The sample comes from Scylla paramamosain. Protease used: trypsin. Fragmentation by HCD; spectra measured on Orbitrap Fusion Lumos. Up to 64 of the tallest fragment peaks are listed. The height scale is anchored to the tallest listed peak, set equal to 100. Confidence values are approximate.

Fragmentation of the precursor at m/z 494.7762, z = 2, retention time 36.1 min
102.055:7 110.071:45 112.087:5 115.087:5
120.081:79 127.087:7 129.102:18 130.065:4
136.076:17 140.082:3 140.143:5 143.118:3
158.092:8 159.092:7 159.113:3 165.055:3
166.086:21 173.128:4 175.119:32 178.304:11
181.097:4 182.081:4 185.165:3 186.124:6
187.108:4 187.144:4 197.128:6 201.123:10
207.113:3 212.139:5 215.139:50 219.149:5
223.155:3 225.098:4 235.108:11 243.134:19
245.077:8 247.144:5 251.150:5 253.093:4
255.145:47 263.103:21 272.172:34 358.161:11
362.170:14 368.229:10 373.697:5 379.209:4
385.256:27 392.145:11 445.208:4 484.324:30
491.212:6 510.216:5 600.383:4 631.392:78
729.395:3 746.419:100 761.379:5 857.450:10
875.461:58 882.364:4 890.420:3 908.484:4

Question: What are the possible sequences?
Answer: IEDFVLPR (very strong)

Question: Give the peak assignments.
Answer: imm(E) = 102.055, imm(R-NH3) = 112.087, imm(F) = 120.081, y1-NH3 = 158.092, y1 = 175.119, a2 = 215.139, internal-FV-CO = 219.149, internal-DF-CO = 235.108, b2 = 243.134, internal-ED = 245.077, internal-FV = 247.144, y2-NH3 = 255.145, internal-DF = 263.103, y2 = 272.172, b3 = 358.161, internal-DFV = 362.170, y3-NH3 = 368.229, y3 = 385.256, internal-EDF = 392.145, y4 = 484.324, internal-EDFV = 491.212, y5 = 631.392, y6-NH3 = 729.395, y6 = 746.419, y7-H2O = 857.450, y7 = 875.461

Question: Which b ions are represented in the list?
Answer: b2 and b3.